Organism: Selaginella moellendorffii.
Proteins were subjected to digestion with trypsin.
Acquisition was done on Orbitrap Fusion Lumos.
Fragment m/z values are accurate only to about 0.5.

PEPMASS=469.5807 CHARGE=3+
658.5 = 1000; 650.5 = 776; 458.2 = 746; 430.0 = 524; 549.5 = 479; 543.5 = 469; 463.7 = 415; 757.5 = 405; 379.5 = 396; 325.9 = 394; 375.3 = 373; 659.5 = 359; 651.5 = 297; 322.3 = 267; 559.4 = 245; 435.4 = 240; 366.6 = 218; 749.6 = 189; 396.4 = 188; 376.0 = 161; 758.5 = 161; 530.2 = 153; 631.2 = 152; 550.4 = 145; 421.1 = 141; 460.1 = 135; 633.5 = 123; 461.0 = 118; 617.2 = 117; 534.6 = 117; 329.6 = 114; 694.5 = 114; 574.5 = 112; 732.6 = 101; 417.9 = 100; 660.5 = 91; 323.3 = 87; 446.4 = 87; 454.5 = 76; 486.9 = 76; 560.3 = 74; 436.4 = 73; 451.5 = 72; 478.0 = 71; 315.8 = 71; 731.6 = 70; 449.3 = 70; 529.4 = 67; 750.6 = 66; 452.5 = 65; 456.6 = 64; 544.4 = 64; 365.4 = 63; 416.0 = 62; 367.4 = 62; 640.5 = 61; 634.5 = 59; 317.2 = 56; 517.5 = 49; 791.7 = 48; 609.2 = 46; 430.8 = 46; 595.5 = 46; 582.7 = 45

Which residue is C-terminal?
Arginine (R)

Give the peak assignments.
658.5: b6, 650.5: y5, 430.0: b8++, 549.5: y4, 543.5: b10++, 463.7: prec-H2O+++, 757.5: b7, 379.5: b7++, 325.9: y5++, 375.3: y6++, 659.5: b6 13C, 651.5: y5 13C, 322.3: y2, 559.4: b5, 435.4: y3, 749.6: y6, 758.5: b7 13C, 550.4: y4 13C, 633.5: y5-NH3, 617.2: b11++, 486.9: b9++, 560.3: b5 13C, 436.4: y3 13C, 731.6: y6-H2O, 750.6: y6 13C, 634.5: y5-NH3 13C

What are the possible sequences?
* KDEEGVVTNLFR - 0.99

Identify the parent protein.
Ferredoxin--NADP reductase, chloroplastic (SELMODRAFT_272335, D8TDR8), residues 81 to 92.

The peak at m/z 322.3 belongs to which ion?
m/z 322.3 is identified as y2, representing the last 2 residues (FR), charge 1+.

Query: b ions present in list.
b5, b6, b7, b8, b9, b10 and b11.